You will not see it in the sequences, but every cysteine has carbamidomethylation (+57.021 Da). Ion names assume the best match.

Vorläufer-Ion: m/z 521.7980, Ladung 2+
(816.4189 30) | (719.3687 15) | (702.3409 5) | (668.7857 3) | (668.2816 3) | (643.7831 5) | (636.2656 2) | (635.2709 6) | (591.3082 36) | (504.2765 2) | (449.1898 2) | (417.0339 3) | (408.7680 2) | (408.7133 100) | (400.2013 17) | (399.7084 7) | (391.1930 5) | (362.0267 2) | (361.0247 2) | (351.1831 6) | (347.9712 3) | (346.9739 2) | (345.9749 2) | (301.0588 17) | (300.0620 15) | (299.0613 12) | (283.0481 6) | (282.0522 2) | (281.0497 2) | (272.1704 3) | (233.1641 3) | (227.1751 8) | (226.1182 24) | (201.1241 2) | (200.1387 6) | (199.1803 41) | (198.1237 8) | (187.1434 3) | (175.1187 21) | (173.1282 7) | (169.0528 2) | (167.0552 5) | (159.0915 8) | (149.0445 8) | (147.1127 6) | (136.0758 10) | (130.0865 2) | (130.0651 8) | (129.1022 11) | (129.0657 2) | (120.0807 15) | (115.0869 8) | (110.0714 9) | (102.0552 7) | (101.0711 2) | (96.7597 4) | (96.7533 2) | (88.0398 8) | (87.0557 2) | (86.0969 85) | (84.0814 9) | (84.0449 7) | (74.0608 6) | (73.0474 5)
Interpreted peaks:
y1 +R 175.12
y3 +TD 391.19
y4 +I 504.28
y5 +S 591.31
y6 +Q 719.37
y7 +P 816.42
y7²⁺ 408.71
b2 +LL 227.18
y6-NH3 702.34
y6-H2O²⁺ 351.18
y7-H2O²⁺ 399.71
y7-NH3²⁺ 400.20
a2 199.18
int. SI-CO 173.13
int. PQ-CO 198.12
int. SI 201.12
int. PQ 226.12
immonium T 74.06
immonium Q-NH3 84.04
immonium L/I 86.10
immonium D 88.04
immonium Q 101.07
ID: LLPQSITDR
How sure: 99%
Alternatives: none found
PTMs: none | Molecular formula: C45H79N13O15 | Theoretical neutral mass: 1041.5819 Da | Error: -0.4 ppm | Intensity explained: 66% | Bonds covered: 6 of 8 | Protein match: Amine oxidase domain-containing protein (TRIADDRAFT_22982, B3RSB6)

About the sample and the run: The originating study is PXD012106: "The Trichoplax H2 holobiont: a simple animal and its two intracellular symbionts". Derived from Trichoplax sp. H2. Experimental condition: material: whole animals. Digestion enzyme: trypsin. The spectra come from Q Exactive, and fragmentation was by HCD.